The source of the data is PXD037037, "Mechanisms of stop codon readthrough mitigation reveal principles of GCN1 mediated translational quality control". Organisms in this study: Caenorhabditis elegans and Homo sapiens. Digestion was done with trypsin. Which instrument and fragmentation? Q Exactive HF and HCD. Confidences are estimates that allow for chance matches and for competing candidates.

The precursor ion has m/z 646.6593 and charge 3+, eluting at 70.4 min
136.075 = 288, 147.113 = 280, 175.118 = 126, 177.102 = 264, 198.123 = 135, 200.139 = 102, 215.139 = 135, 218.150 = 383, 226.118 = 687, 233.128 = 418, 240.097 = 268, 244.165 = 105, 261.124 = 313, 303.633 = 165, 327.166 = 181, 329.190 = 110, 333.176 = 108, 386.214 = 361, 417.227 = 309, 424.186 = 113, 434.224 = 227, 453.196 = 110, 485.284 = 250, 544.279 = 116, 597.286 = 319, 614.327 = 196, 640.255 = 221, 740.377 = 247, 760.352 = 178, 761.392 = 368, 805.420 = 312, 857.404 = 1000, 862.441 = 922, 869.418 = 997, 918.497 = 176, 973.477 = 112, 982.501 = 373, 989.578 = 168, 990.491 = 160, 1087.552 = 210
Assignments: y1 +K = 147.11, y2 +A = 218.15, y3 +D = 333.18, y4 +T = 434.22, y5 +Y = 597.29, y6 +Y = 760.35, y7 +P = 857.40, b3 +RM(+15.99)L = 417.23, b6 +PPE = 740.38, b7 +E = 869.42, b8 +L = 982.50, y2-H2O = 200.14, b7-CH4SO = 805.42, b8-CH4SO = 918.50, internal M(+15.99)L = 261.12, internal PYY = 424.19, internal PPEE = 453.20, imm(Y) = 136.08
Putative IDs:
  RM(+15.99)LPPEELVPYYTDAK (confidence 99%)
Formula: C88H136N20O27S
Theoretical neutral mass: 1936.9605 Da
Bond coverage: 11 of 15
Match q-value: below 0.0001